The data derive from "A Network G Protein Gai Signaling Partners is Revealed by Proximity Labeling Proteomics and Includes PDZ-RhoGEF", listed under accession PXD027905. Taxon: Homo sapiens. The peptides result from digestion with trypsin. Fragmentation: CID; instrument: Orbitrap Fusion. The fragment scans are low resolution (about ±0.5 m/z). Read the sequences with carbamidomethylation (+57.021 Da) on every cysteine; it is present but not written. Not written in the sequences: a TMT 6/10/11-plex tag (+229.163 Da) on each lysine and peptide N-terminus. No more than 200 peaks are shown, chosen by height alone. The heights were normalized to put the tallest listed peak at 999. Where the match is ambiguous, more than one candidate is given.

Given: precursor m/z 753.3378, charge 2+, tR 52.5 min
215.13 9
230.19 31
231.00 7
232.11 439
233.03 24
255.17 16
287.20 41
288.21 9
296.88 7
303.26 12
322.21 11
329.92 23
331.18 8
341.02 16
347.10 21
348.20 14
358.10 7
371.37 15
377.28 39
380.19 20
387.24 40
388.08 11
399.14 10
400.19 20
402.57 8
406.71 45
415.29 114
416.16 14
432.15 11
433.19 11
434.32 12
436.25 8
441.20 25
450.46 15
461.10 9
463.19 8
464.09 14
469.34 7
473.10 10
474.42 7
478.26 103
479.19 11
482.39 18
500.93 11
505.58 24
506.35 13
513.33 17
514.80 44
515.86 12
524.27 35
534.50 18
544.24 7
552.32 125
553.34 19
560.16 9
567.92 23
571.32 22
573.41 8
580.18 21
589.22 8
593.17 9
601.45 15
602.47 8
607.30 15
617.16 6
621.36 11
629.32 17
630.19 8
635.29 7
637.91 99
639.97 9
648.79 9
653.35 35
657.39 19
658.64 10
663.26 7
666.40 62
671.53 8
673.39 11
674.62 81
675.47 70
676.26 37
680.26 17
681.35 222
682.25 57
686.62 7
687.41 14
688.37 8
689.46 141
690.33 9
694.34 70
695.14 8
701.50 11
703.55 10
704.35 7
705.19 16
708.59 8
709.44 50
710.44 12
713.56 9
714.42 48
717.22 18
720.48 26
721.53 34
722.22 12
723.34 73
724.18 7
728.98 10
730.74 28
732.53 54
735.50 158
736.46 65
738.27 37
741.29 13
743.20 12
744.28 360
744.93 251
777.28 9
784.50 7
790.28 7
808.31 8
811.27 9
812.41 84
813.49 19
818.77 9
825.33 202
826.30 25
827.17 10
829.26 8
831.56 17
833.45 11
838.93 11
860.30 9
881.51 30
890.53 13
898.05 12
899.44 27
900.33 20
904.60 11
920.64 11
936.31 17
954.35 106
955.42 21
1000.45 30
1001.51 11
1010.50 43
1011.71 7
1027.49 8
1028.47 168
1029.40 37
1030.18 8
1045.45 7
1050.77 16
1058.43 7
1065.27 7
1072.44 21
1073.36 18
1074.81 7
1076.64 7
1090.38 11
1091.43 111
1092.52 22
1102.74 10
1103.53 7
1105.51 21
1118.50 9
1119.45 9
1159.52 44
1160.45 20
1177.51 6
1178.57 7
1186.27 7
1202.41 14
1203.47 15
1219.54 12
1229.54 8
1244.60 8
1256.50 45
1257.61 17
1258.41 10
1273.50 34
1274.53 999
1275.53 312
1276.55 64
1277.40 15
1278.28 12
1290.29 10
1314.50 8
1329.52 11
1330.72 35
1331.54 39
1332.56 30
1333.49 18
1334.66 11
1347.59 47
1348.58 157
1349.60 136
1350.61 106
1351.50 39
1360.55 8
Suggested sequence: GQHEMSEMDGR
ID confidence: 99%
Modifications: only the fixed ones; Chemical formula: C56[13C]4H97N18[15N]O22S2; Theoretical neutral mass: 1504.6602 Da; Mass error: +0.6 ppm; Intensity explained: 55%; Cleavages seen: 10 of 10; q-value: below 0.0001
Ions assigned: 232.11 = y2, 347.10 = y3, 478.26 = y4, 694.34 = y6, 825.33 = y7, 954.35 = y8, 1091.43 = y9, 287.20 = b1, 415.29 = b2, 552.32 = b3, 681.35 = b4, 812.41 = b5, 899.44 = b6, 1028.47 = b7, 1159.52 = b8, 1274.53 = b9, 637.91 = b9²⁺, 1331.54 = b10, 881.51 = b6-H2O, 1010.50 = b7-H2O, 1256.50 = b9-H2O, 387.24 = a2, 524.27 = a3, 653.35 = a4, 1000.45 = a7, 744.28 = parent-H2O²⁺, 416.16 = b2 isotope, 479.19 = y4 isotope, 553.34 = b3 isotope, 682.25 = b4 isotope, 813.49 = b5 isotope, 826.30 = y7 isotope, 955.42 = y8 isotope, 1029.40 = b7 isotope, 1092.52 = y9 isotope, 1160.45 = b8 isotope, 1257.61 = b9-H2O isotope, 1275.53 = b9 isotope, 1332.56 = b10 isotope